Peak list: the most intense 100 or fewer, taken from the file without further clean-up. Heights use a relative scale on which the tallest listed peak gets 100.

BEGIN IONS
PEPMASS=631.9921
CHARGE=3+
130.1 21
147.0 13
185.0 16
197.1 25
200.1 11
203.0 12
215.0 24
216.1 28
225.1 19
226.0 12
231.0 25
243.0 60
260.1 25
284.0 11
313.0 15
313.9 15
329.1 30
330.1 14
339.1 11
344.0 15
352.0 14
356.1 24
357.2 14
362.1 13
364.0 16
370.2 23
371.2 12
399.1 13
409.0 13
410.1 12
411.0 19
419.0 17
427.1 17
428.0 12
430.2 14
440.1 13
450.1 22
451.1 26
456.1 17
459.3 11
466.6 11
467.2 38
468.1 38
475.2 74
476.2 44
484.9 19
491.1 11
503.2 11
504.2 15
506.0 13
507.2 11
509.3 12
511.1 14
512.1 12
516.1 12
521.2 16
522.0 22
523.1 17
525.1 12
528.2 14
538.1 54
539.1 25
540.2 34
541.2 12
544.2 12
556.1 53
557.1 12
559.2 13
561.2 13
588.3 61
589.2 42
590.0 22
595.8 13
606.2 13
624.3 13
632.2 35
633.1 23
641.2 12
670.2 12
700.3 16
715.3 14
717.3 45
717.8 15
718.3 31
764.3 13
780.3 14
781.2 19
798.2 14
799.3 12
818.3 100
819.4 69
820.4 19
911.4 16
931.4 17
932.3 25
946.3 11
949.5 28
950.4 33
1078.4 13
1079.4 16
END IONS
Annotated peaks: y1 (147.0), a2 (215.0), b2-H2O (225.1), b2 (243.0), y2 (260.1), a3 (329.1), b3-H2O (339.1), y3-H2O (370.2), b4-H2O (467.2), y4 (475.2), a5 (528.2), b5 (556.1), b5 isotope (557.1), y5 (588.3), y6-NH3 (700.3), y6 (717.3), b7-H2O (780.3), b7 (798.2), y7 (818.3), y8 (949.5)
Proposed sequence: ELNQALEFMTELSQLK
How sure: secure
Other possibilities: none found
PTMs: none | Error: -0.5 ppm | Explained intensity: 31% | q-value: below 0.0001 | Species: Trichodesmium erythraeum

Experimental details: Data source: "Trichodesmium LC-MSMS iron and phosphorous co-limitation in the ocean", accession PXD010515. The sample was sourced from Trichodesmium erythraeum IMS101. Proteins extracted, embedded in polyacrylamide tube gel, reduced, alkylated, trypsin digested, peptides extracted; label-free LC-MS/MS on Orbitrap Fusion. Recorded for this sample: strain: IMS101. The protease here was trypsin. Data acquired on Orbitrap Fusion. Fragments were measured at unit resolution, so match them within 0.5 m/z.